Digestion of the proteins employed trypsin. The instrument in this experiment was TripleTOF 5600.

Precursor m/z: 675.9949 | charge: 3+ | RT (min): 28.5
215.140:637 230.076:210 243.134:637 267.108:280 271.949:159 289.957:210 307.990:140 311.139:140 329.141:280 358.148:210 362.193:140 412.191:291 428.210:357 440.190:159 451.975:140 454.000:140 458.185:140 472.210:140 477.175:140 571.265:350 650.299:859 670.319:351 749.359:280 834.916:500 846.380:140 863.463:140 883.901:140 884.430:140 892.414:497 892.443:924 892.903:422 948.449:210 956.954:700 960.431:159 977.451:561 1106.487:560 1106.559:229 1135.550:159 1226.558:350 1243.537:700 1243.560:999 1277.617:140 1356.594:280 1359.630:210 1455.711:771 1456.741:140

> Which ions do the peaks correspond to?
[(650.299, "y(5)"), (749.359, "y(6) +V"), (977.451, "y(8) +NN"), (1106.487, "y(9) +E"), (1243.537, "y(10) +H"), (1455.711, "y(12) +VI"), (834.916, "y(14)^2 +NV"), (892.414, "y(15)^2 +D"), (956.954, "y(16)^2 +E"), (243.134, "b(2) +IE"), (472.210, "b(4) +DN"), (571.265, "b(5) +V"), (1277.617, "b(11)"), (846.380, "y(7)-NH3"), (960.431, "y(8)-NH3"), (883.901, "y(15)-NH3^2"), (948.449, "y(16)-NH3^2"), (1359.630, "b(12)-NH3"), (215.140, "a(2)"), (670.319, "p-NH3^3"), (230.076, "DN internal"), (267.108, "HE internal")]

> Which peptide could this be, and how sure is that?
IEDNVVIHENNVENMTR [99%]

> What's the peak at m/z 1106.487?
m/z 1106.487 is identified as y(9), representing the last 9 residues (ENNVENMTR), charge 1+.

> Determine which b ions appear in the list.
b2, b4, b5 and b11.

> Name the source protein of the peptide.
Xaa-Pro dipeptidase (pepQ, Q8X8I1, Escherichia coli), residues 422 to 438.

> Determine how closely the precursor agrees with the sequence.
The calculated m/z comes out at 675.9935, for an error of +2.1 ppm.